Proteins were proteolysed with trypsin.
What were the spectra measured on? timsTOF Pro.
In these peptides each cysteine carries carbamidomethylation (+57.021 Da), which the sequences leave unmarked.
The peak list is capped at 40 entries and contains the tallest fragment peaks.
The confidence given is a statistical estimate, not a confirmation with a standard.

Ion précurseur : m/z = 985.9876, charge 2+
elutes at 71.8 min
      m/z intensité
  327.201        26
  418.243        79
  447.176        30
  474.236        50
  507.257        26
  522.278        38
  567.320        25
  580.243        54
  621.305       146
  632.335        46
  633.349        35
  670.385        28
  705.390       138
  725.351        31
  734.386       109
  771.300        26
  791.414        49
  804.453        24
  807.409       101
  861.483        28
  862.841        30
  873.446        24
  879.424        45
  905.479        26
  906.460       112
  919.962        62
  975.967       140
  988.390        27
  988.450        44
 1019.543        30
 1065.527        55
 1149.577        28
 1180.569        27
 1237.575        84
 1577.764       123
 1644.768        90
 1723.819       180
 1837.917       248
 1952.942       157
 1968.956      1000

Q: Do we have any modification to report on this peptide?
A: Yes, it bears oxidation on M4 and oxidation on M10.

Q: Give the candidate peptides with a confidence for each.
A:
1. NVIM[Oxidation]FLGDGM[Oxidation]GVSTVTAAR: 99%

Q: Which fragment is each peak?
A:
m/z 327.201: b3
m/z 418.243: y4
m/z 474.236: b4
m/z 621.305: b5
m/z 705.390: y7
m/z 734.386: b6
m/z 791.414: b7
m/z 804.453: y8
m/z 861.483: y9
m/z 879.424: y17 2+
m/z 919.962: y18-H2O 2+
m/z 1065.527: y11
m/z 1180.569: y12
m/z 1237.575: y13
m/z 1644.768: y16

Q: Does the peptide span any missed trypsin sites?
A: No site was missed.

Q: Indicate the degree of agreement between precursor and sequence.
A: +0.3 ppm, based on a calculated m/z of 985.9873.

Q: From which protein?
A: Alkaline phosphatase, tissue-nonspecific isozyme (ALPL, P09487), residues 53 to 71.

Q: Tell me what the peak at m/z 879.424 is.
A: m/z 879.424 is due to y17 2+, that is, the last 17 residues (IMFLGDGMGVSTVTAAR), charge 2+.